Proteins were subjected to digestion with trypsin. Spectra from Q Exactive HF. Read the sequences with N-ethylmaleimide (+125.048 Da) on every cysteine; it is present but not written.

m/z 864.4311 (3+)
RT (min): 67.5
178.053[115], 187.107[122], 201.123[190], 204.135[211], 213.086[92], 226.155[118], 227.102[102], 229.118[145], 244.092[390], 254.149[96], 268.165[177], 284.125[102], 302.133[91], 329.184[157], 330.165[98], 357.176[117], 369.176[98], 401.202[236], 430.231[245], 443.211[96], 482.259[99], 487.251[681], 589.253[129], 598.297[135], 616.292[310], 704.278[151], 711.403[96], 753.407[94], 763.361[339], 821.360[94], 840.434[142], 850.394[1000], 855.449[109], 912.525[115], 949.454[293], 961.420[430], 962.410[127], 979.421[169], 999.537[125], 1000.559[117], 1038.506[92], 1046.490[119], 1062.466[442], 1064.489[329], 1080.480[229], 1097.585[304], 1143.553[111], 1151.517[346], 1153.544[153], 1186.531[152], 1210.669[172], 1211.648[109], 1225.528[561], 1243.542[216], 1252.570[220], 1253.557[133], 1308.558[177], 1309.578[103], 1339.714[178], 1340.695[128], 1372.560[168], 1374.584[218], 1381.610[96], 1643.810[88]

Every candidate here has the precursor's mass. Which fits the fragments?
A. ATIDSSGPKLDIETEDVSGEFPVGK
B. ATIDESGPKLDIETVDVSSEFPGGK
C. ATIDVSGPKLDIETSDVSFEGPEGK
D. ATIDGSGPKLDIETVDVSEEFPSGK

Option: C; peptide: ATIDVSGPKLDIETSDVSFEGPEGK. How many b and y ions match? 3 for A, 3 for B, 16 for C and 3 for D.

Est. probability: 99%
What each peak is:
ion	m/z
y_2-NH3	187.107
internal-ID-CO	201.123
y_2	204.135
internal-PK	226.155
internal-PE	227.102
internal-ID	229.118
b_3-H2O	268.165
internal-EGP	284.125
internal-DVS	302.133
internal-TID	330.165
b_4	401.202
y_4	430.231
b_5-H2O	482.259
y_5	487.251
y_6	616.292
y_7	763.361
y_8	850.394
y_9	949.454
y_10	1064.489
b_11	1097.585
y_11	1151.517
y_22++	1153.544
b_12	1210.669
y_12	1252.570
b_13	1339.714
y_13	1381.610